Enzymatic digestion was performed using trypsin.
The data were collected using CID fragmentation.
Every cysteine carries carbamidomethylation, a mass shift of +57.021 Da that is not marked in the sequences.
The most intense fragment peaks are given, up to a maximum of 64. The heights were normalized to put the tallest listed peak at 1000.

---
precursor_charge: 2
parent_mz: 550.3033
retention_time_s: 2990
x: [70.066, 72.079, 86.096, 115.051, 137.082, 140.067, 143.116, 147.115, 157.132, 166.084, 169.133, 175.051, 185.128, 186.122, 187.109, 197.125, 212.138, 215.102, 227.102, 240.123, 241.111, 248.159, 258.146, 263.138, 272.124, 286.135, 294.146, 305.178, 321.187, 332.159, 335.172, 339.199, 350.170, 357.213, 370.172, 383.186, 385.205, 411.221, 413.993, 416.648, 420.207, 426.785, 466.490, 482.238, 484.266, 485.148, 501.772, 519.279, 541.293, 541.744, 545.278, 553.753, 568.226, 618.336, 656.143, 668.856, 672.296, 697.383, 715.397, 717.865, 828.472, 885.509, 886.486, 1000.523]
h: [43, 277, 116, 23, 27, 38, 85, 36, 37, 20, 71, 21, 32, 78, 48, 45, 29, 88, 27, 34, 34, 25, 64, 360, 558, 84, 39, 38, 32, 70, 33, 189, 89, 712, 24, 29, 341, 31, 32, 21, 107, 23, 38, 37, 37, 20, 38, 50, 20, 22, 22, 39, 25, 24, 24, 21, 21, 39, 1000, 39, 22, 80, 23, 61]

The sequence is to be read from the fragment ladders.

The precursor has m/z 550.3033 and charge 2+, which gives a neutral mass of 1098.592 Da.

y ladder from the C-terminus, baseline water + proton = 19.018:
y1 147.115: +128.097 = K
y2 248.159: +101.044 = T
y3 305.178: +57.019 = G
y4 420.207: +115.029 = D
y5 519.279: +99.072 = V
y6 618.336: +99.057 = V
y7 715.397: +97.061 = P
y8 828.472: +113.075 = L/I
y9 885.509: +57.037 = G
y10 1000.523: +115.014 = maybe D
From the final y ion to the whole peptide (MH+): 99.08 = V

The b series is read from the N-terminus and starts from a proton (1.007):
b2 215.102: +214.095 = a gap consistent with D + V
b3 272.124: +57.022 = G
b4 385.205: +113.081 = L/I

These steps get as far as V(115.014 Da)GLPVVDGTK, leaving the gaps open. L = Leu or Ile.

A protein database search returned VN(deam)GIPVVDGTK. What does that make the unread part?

Gap 115.014 -> N(deam) (115.027)
Its calculated mass is 1098.592 Da, and the precursor gives 1098.592.

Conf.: 99%
Peak labels:
  70.066 Imm-P
  72.079 Imm-V
  86.096 Imm-L/I
  147.115 y1
  187.109 a2
  215.102 b2
  248.159 y2
  272.124 b3
  305.178 y3
  357.213 a4
  385.205 b4
  411.221 internal PVVD
  420.207 y4
  519.279 y5
  541.293 parent-18(2+)
  618.336 y6
  697.383 y7-18
  715.397 y7
  828.472 y8
  885.509 y9
  1000.523 y10